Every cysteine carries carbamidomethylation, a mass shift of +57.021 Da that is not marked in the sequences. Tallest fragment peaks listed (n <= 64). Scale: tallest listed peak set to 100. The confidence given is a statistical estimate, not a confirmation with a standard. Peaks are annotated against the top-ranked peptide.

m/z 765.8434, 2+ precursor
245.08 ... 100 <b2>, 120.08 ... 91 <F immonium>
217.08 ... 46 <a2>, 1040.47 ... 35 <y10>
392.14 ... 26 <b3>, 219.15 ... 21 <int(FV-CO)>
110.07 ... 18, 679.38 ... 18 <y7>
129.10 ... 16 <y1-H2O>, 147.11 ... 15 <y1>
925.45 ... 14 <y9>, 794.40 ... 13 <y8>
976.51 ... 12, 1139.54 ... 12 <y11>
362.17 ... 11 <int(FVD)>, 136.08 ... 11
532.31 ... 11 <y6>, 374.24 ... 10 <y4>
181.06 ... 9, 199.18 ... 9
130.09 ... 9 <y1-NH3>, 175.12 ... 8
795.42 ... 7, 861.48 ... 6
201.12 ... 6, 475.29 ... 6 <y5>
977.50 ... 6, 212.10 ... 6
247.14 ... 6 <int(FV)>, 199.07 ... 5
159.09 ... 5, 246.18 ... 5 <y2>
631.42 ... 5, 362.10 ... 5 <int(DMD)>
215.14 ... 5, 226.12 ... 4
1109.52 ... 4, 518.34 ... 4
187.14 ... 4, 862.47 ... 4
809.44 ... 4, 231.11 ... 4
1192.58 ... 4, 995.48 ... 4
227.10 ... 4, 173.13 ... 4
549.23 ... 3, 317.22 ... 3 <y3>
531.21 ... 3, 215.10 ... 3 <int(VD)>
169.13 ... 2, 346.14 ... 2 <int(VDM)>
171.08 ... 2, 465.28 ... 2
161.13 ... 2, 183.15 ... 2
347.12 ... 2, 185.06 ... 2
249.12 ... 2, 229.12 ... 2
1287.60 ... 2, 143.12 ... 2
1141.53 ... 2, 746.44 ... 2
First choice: DEFVDMDFGTGAVK (confident, 99%)
PTMs: none
Elemental formula: C67H99N15O24S
Precursor mass error: +0.9 ppm
Species: Homo sapiens
Neutral mass: 1529.672 Da
Order not shown by the fragments: D1-E2

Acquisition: The analysed material came from Homo sapiens. Sample conditions: material: colon mucosa biopsy (sigmoid); clinical group: ulcerative colitis (non-inflamed tissue); method: nanoLC C18, Q Exactive Plus, positive DDA, label-free. Ion dissociation was performed by HCD.